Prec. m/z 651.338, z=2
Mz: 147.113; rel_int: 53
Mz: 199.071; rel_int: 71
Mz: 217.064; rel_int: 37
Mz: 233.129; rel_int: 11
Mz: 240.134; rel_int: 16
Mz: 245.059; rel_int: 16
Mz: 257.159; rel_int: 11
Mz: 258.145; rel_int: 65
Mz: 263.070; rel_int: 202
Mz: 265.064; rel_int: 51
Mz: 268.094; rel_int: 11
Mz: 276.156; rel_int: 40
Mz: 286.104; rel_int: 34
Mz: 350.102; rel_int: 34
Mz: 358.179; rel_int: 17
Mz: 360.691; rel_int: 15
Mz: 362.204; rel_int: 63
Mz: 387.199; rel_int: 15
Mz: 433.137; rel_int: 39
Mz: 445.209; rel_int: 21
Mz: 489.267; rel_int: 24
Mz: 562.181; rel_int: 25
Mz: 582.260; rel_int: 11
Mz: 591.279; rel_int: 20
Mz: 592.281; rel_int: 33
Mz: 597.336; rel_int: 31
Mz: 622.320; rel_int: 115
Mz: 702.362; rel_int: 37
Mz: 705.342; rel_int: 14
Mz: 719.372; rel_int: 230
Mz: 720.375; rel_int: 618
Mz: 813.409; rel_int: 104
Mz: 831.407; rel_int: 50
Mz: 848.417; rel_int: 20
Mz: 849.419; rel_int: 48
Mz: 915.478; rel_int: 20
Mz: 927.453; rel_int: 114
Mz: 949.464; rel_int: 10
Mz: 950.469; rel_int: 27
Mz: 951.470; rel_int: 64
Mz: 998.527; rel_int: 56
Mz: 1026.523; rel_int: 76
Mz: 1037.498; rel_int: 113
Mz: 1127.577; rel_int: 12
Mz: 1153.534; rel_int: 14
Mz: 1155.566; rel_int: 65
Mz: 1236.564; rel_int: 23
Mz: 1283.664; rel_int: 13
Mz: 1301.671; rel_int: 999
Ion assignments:
1301.671  precursor
927.453  b8
813.409  b7
1026.523  b9
1155.566  b10
258.145  y2-H2O
998.527  a9
147.113  y1
276.156  y2
597.336  b5
489.267  y4
915.478  y8
387.199  b3
705.342  y6
1127.577  a10
Rank 1: TREPITDNVEK [99%]
Theoretical neutral mass: 1300.6623 Da
Share of listed intensity explained: 44%
Cleavages seen: 6 of 10
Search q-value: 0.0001
Protein's organism: Mus musculus
Measured neutral mass: 1300.661 Da

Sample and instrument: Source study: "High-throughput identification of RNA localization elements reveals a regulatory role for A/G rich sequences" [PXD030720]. Sample from Mus musculus. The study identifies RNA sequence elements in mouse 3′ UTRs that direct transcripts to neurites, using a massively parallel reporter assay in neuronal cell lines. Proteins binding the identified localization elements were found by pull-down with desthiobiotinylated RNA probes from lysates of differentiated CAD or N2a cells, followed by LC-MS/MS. Sample conditions: material: RNA pull-down eluate from differentiated neuronal cell lysate; extract: desthiobiotinylated RNA affinity purification. The proteins were cleaved with trypsin. The instrument in this experiment was Q Exactive HF. Fragments with a clear isotope pattern were recalculated as singly charged ions.